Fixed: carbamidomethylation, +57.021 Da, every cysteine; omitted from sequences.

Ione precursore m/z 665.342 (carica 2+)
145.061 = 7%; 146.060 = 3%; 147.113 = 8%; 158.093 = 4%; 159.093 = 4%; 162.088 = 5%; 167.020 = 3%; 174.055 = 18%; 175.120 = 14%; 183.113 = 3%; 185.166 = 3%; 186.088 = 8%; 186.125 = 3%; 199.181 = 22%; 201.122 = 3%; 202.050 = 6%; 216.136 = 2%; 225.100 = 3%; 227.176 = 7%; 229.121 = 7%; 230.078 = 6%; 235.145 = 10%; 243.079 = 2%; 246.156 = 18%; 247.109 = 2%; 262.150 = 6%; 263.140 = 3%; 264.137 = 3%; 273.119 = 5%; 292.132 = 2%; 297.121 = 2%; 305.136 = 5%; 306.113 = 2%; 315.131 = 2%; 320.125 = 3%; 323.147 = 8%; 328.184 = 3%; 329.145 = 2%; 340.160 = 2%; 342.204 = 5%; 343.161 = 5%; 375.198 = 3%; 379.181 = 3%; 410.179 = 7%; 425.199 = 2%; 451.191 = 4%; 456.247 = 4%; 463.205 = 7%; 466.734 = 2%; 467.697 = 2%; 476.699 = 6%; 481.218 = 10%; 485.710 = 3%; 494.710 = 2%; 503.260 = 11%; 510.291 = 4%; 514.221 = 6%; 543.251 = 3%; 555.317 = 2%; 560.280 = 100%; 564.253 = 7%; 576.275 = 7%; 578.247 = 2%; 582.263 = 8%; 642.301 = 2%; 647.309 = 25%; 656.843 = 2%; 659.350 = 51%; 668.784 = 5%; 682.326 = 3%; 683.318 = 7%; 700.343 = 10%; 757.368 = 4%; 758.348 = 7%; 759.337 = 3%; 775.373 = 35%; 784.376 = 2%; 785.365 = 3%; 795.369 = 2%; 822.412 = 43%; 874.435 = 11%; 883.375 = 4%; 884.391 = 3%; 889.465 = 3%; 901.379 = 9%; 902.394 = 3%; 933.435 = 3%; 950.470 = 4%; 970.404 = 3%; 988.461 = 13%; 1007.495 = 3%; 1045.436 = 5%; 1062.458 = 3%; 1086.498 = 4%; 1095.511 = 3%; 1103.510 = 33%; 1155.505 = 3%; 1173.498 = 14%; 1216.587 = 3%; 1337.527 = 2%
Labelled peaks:
mz,ion
175.12,y1
262.15,y2
576.28,y5
647.31,y6
775.37,y7
874.44,y8
1103.51,y10
1216.59,y11
227.18,b2
342.20,b3
456.25,b4
555.32,b5
158.09,y1-NH3
757.37,y7-H2O
758.35,y7-NH3
379.18,y7-H2O 2+
1086.50,y10-NH3
543.25,y10-H2O 2+
199.18,a2
297.12,internal NAE-H2O
315.13,internal NAE
329.15,internal DNV
343.16,internal LDN
Potential peptides:
* ILDNVQANAESR	99%
Modified residues: none | Calculated mass: 1328.6684 Da | Matched intensity: 28% | Backbone bonds with an ion: 9 of 11 | Precursor neutral mass: 1328.669 Da | Cleavage: one end was not made by the enzyme

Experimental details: Experimental condition: organism: Plasmodium falciparum; strain: NF54; extract: streptavidin pull-down of biotinylated proteins; method: nanoLC-MS/MS Orbitrap Exploris 480 DDA positive mode. The protease here was trypsin. Fragmentation was done with HCD.